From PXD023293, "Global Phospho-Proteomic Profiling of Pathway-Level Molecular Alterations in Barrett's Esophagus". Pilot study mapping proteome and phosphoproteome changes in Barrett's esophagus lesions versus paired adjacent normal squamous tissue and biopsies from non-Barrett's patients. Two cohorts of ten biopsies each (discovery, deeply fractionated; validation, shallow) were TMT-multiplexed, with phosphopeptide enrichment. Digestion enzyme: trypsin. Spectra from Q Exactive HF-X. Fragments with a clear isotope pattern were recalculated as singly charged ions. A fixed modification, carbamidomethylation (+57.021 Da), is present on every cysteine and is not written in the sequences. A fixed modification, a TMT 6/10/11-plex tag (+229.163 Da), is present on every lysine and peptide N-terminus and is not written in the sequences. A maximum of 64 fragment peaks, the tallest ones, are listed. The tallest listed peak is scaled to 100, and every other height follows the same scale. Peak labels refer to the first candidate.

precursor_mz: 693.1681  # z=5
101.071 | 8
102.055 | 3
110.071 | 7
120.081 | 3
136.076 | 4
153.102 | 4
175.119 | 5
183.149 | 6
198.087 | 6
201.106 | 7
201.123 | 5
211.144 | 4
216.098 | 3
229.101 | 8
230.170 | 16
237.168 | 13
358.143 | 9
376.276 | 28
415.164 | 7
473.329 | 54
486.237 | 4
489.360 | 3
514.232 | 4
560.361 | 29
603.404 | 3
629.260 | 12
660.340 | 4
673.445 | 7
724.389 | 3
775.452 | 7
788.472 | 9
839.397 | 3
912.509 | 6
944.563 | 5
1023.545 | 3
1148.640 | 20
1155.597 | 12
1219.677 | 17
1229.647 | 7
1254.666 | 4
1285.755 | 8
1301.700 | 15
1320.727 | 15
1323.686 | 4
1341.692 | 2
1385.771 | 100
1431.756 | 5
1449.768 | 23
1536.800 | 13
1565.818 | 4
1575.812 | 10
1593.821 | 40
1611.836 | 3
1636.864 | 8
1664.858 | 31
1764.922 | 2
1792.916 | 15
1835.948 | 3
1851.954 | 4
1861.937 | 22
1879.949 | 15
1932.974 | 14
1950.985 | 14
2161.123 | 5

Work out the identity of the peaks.
376.276	y1
473.329	y2
237.168	y2²⁺
560.361	y3
673.445	y4
788.472	y5
944.563	y7
1301.700	y10
660.340	b4
1148.640	b6
1219.677	b7
1320.727	b8
1449.768	b9
1536.800	b10
1593.821	b11
1664.858	b12
1792.916	b13
1879.949	b14
1950.985	b15
2161.123	b17
1431.756	b9-H2O
1575.812	b11-H2O
1861.937	b14-H2O
1932.974	b15-H2O
1565.818	a11
1636.864	a12
1764.922	a13
1851.954	a14
183.149	internal PL-CO
198.087	internal QS-H2O
201.106	internal PM-CO
201.123	internal IS
211.144	internal PL
216.098	internal QS
229.101	internal PM
358.143	internal PME
415.164	internal PMEG
514.232	internal PMEGV
629.260	internal PMEGVD
101.071	immonium Q
102.055	immonium E
230.170	whole tag

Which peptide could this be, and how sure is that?
TAEEMKATESGAQSAPLPMEGVDISPK
Posterior probability: 99%

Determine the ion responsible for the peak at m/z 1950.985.
At m/z 1950.985 the ion is b15, which denotes the first 15 residues (TAEEMKATESGAQSA), charge 1+.

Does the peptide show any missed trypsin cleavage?
Cleavage did not occur after K6; the total is 1.

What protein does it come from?
Peptidyl-prolyl cis-trans isomerase FKBP4 (FKBP4, Q02790), residues 2 to 28.

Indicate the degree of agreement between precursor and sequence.
Error +0.1 ppm vs. calculated m/z 693.1680.